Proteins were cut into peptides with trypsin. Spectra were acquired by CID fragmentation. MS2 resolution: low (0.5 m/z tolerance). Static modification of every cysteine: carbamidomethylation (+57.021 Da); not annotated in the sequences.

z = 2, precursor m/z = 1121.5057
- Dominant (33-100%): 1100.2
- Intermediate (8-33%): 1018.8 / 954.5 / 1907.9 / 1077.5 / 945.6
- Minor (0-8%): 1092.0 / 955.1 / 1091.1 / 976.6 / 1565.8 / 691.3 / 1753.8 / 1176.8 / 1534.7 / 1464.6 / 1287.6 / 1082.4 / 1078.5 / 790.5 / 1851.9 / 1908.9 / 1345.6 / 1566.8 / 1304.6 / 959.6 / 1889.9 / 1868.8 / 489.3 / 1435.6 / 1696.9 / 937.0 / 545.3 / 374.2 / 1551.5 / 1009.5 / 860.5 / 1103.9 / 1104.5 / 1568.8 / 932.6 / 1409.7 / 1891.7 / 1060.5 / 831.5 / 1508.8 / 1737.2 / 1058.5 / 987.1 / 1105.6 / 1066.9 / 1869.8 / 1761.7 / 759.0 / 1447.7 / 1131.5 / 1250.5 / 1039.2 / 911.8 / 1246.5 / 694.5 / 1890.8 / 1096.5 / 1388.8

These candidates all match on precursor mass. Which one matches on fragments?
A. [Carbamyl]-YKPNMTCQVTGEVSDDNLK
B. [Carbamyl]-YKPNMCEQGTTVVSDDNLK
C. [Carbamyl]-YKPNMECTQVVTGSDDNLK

A
Matched b and y ion counts: 18 for A, 13 for B and 11 for C.

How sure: high
Annotation: y(3) (374.2), y(4) (489.3), y(6) (691.3), y(7) (790.5), y(17)-H2O 2+ (945.6), y(17) 2+ (954.5), y(9) (976.6), y(18)-H2O 2+ (1009.5), y(18) 2+ (1018.8), y(10) (1077.5), y(10) isotope (1078.5), y(11) (1176.8), y(12)-NH3 (1287.6), y(12) (1304.6), b(12)-NH3 (1435.6), y(13) (1464.6), b(13)-NH3 (1534.7), y(14) (1565.8), y(14) isotope (1566.8), y(15) (1696.9), b(15) (1753.8), b(16)-NH3 (1851.9), b(16) (1868.8), b(16) isotope (1869.8), y(17)-H2O (1889.9), y(17) (1907.9), y(17) isotope (1908.9)